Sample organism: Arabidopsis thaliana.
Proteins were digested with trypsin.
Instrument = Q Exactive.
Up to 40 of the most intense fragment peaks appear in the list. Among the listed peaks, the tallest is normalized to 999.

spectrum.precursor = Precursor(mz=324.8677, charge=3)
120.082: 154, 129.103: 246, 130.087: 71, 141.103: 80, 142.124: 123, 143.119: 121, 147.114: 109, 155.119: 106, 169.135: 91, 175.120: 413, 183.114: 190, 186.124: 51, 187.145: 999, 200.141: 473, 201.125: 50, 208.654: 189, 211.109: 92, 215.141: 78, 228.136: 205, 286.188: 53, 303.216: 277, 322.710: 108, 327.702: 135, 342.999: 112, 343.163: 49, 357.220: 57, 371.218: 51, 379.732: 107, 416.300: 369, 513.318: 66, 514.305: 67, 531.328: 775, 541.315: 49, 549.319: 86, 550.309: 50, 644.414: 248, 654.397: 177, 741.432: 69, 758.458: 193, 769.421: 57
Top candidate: TINLDLKR [firm, 99%]
Modified residues: none | Chemical formula: C42H77N13O13 | Calculated monoisotopic mass: 971.5764 Da | Error: +5.0 ppm | Share of listed intensity explained: 68% | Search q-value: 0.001 | Specificity: one end was not made by the enzyme | Stretches of unproven order: T1-I2
Ion assignments:
y1: 175.12
a2: 187.15
y3-NH3 2+: 200.14
y3 2+: 208.65
b2: 215.14
IN internal: 228.14
y2-NH3: 286.19
y2: 303.22
y5 2+: 322.71
NLD internal: 343.16
y6-NH3 2+: 371.22
y6 2+: 379.73
y3: 416.30
y4-H2O: 513.32
y4-NH3: 514.31
y4: 531.33
y5: 644.41
y6-NH3: 741.43
y6: 758.46